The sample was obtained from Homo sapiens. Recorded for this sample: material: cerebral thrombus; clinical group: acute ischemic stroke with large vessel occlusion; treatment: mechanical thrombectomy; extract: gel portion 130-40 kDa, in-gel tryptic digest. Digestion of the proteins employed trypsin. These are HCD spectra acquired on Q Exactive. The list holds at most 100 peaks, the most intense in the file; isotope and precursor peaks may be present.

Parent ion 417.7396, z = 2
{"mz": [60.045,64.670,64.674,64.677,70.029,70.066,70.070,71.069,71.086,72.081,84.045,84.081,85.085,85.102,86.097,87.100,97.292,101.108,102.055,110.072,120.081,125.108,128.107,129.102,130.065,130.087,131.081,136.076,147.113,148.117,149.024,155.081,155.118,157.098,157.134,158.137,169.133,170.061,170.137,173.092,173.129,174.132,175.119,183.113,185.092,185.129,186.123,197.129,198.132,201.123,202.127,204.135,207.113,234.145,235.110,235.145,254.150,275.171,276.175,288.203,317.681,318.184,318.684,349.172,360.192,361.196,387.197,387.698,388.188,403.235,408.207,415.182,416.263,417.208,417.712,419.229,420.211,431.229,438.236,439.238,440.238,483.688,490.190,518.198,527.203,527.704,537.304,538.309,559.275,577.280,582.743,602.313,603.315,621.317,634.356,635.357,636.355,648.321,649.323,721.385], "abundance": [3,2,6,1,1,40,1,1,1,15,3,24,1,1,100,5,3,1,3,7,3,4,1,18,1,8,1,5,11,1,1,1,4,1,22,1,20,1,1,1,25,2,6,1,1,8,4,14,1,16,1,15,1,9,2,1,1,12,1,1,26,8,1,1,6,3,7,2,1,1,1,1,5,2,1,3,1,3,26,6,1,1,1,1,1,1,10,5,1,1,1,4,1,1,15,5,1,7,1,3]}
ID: LSPVYAGK
How sure: 0.99
PTMs: none | Molecular formula: C39H63N9O11 | Calculated monoisotopic mass: 833.4647 Da | Error: -0.1 ppm | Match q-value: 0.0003 | Source protein: von Willebrand factor (VWF, P04275) | Precursor neutral mass: 833.465 Da | Stretches of unproven order: none
Peaks accounted for:
60.045 immonium S
70.066 immonium P
71.069 immonium P iso1
72.081 immonium V
84.081 immonium K-NH3
85.085 immonium K-NH3 iso1
86.097 immonium L/I
87.100 immonium L/I iso1
101.108 immonium K
129.102 y1-H2O
130.087 y1-NH3
136.076 immonium Y
147.113 y1
148.117 y1 iso1
157.098 int(SP-CO)
169.133 int(PV-CO)
170.137 int(PV-CO) iso1
173.129 a2
174.132 a2 iso1
183.113 b2-H2O
185.092 int(SP)
186.123 y2-H2O
197.129 int(PV)
198.132 int(PV) iso1
201.123 b2
202.127 b2 iso1
204.135 y2
207.113 int(YA-CO)
235.110 int(YA)
275.171 y3
276.175 y3 iso1
317.681 y6 2+
318.184 y6 2+ iso1
318.684 y6 2+ iso2
360.192 int(PVY)
361.196 int(PVY) iso1
431.229 int(PVYA)
438.236 y4
439.238 y4 iso1
440.238 y4 iso2
537.304 y5
538.309 y5 iso1
634.356 y6
635.357 y6 iso1
636.355 y6 iso2
721.385 y7